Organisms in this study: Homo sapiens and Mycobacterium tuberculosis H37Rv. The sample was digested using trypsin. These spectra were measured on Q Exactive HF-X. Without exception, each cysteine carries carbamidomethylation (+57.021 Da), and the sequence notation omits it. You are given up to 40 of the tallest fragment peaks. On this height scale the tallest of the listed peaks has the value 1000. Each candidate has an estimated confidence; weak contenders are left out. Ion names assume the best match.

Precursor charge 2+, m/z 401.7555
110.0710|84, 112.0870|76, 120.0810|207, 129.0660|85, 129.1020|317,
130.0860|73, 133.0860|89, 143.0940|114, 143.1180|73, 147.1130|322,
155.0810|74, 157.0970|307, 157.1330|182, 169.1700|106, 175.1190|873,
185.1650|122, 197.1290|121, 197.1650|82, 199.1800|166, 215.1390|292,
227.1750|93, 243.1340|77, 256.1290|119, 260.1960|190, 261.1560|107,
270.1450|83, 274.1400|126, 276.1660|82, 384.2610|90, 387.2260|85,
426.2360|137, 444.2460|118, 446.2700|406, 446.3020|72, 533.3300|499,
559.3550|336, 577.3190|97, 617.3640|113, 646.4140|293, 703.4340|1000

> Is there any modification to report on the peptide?
No reportable modification.

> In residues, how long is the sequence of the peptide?
Its length is 8 residues.

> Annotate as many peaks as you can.
y1: 147.1130
y2: 260.1960
y4: 446.3020
y5: 533.3300
y6: 646.4140
y7: 703.4340
b2: 157.0970
b5: 444.2460
y1-17: 130.0860
y4-17^2+: 215.1390
b5-18: 426.2360
a2: 129.1020
internal SSV-18: 256.1290
internal SSV: 274.1400
internal ISSV: 387.2260

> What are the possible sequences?
* VGISSVLK, 99%

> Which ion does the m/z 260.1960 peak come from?
What appears at m/z 260.1960 is y2, namely the last 2 residues (LK), charge 1+.

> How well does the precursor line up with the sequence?
m/z calculated: 401.7553. Resulting error: +0.6 ppm.